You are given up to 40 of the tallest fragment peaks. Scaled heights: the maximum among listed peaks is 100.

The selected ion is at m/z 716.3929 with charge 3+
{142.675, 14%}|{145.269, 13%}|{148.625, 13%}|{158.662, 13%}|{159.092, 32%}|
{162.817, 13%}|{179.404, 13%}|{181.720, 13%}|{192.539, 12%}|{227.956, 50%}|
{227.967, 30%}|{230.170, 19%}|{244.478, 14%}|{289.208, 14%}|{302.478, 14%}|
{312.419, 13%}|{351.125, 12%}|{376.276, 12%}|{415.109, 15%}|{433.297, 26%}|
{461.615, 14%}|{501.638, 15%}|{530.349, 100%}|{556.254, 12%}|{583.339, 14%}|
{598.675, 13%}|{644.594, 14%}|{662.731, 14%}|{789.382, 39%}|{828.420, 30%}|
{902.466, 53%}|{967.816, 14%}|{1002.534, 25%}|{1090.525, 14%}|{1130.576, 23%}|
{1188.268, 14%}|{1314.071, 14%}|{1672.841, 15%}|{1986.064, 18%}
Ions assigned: 376.276 y1; 433.297 y2; 530.349 y3; 789.382 b5; 902.466 b6; 1130.576 b8; 159.092 W immonium; 230.170 tag ion
Call: (+229.16)-EDLDSLVELTSWPGK(+229.16) (prob. 90%)
Mods: a TMT 6/10/11-plex tag on the N-terminus and a TMT 6/10/11-plex tag on K15
Formula: C91[13C]8H157N19[15N]2O31
Matched intensity: 38%
Cleavages seen: 6 of 14
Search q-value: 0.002
Stretches of unproven order: E1-S5, V7-E8, L9-W12

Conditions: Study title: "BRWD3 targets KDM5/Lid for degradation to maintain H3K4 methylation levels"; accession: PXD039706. The sample originates from Drosophila melanogaster. Sample details: material: embryos; time: 18-24 h after egg laying; extract: anti-HA immunoprecipitation; mixed conditions: BRWD3-HA IP and Oregon-R control IP, 3 replicates each. Proteins were proteolysed with trypsin. Precursors were fragmented using HCD; instrument: Orbitrap Fusion.